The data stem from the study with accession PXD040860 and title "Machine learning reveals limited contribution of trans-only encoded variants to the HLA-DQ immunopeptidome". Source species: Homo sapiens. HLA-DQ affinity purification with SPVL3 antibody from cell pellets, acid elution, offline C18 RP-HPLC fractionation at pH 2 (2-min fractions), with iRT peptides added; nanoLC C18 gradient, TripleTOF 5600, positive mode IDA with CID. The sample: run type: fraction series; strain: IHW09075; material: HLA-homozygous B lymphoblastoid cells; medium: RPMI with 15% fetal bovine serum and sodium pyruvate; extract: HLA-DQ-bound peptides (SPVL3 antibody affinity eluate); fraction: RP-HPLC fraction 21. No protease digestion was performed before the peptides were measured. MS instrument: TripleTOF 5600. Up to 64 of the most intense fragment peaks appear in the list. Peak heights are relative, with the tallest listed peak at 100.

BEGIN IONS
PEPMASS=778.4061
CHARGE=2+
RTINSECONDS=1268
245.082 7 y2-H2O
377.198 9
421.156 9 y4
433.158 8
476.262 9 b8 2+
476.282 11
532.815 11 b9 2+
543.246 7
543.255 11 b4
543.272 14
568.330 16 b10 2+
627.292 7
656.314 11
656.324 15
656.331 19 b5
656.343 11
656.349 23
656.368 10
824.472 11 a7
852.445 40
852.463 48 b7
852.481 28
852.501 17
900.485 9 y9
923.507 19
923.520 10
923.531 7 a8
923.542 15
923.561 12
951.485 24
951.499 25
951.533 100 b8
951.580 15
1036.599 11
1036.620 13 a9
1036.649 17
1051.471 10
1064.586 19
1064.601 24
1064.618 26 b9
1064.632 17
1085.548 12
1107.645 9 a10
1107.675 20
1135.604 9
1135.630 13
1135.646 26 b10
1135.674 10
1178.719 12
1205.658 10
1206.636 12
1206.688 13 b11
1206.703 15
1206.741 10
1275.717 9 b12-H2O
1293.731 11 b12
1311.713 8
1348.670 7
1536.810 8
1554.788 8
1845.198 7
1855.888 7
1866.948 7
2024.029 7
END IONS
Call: RQEEIPVVIAASED
Conf.: 99%
Modifications: none | Monoisotopic mass: 1554.7890 Da | Protein: Glycosyltransferase 8 domain-containing protein 1 (GLT8D1, Q68CQ7) | Residues: 62-75 | Residues the ladder does not order: R1-E4, P6-V7, E13-D14